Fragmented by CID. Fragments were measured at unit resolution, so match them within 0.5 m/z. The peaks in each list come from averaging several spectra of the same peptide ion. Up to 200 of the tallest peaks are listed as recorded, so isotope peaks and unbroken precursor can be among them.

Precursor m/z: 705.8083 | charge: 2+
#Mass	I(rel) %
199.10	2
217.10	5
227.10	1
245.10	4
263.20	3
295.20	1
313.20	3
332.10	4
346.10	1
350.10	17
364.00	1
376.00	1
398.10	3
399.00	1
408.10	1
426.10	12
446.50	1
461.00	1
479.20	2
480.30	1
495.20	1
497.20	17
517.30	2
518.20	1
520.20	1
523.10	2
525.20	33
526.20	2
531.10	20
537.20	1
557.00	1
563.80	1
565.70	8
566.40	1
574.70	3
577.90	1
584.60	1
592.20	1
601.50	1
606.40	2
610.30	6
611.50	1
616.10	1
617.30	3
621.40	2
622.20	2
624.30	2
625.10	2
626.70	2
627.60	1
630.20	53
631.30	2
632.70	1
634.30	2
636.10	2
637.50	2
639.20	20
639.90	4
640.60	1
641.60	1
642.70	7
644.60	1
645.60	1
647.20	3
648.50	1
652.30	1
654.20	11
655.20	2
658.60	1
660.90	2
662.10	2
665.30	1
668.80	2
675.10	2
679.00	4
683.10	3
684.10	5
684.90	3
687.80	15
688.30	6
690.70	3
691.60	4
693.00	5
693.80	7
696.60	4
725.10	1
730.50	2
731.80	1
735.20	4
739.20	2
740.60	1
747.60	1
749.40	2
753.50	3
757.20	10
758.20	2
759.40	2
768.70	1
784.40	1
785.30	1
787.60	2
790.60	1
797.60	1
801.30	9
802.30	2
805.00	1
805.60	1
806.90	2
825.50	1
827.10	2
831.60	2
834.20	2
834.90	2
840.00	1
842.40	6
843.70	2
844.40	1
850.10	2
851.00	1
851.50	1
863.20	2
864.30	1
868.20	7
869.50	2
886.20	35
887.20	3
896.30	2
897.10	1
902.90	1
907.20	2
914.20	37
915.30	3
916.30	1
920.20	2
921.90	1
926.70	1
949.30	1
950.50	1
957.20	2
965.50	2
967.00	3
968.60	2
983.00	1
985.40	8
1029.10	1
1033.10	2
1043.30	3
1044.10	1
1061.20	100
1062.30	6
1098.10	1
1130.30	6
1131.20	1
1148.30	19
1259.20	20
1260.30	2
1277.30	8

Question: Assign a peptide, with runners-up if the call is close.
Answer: Q(pyro)SNLVEM(ox)IFSED
Match confidence: confident
Not ruled out: nothing close

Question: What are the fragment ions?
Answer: 313.20 is b3, 332.10 is y3-H2O, 350.10 is y3, 398.10 is a4, 426.10 is b4, 497.20 is y4 or a5, 525.20 is b5, 526.20 is b5 iso1, 610.30 is y5, 654.20 is b6, 655.20 is b6 iso1, 739.20 is y6-H2O, 757.20 is y6, 758.20 is y6 iso1, 801.30 is b7, 802.30 is b7 iso1, 868.20 is y7-H2O, 886.20 is y7, 887.20 is y7 iso1, 896.30 is b8-H2O, 914.20 is b8, 915.30 is b8 iso1, 985.40 is y8, 1043.30 is b9-H2O, 1061.20 is b9, 1062.30 is b9 iso1, 1130.30 is b10-H2O, 1131.20 is b10-H2O iso1, 1148.30 is b10, 1277.30 is b11

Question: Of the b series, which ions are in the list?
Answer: b3, b4, b5, b6, b7, b8, b9, b10 and b11.